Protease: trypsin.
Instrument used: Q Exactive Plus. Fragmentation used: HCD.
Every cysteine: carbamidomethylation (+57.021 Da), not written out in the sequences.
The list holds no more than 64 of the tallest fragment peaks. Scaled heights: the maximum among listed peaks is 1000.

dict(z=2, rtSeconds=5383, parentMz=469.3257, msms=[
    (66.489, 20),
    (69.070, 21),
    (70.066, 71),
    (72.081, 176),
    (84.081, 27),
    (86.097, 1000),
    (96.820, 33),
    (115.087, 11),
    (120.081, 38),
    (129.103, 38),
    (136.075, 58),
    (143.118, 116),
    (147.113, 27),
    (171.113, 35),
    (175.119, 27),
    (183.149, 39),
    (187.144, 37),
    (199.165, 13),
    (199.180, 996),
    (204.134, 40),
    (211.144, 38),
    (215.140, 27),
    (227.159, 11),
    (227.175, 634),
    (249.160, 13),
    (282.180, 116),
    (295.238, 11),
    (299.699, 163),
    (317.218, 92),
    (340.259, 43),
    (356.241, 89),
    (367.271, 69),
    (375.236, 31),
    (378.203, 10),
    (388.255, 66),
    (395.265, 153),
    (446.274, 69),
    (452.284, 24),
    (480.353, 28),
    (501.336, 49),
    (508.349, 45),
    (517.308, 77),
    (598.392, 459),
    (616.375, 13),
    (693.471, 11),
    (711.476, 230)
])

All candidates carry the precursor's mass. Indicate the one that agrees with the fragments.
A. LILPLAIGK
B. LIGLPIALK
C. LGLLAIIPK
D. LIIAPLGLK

LILPLAIGK, listed as A. How many b and y ions match? 11 for A, 4 for B, 2 for C and 9 for D.

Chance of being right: 99%
Assignments:
y1	147.113
y2	204.134
y3	317.218
y4	388.255
y5	501.336
y6	598.392
y6 2+	299.699
y7	711.476
y7 2+	356.241
b2	227.175
b3	340.259
y1-H2O	129.103
a2	199.180
internal LP-CO	183.149
internal LP	211.144
internal PLA	282.180
internal LPLA	395.265
internal PLAIG	452.284
imm. P	70.066
imm. K-NH3	84.081
imm. L/I	86.097
Looks chimeric with: AVTLYLGAVAATVR (3+, m/z 468.95): b2 171.113, y1 175.119, y3 375.236, y4 446.274, y5 517.308, y6 616.375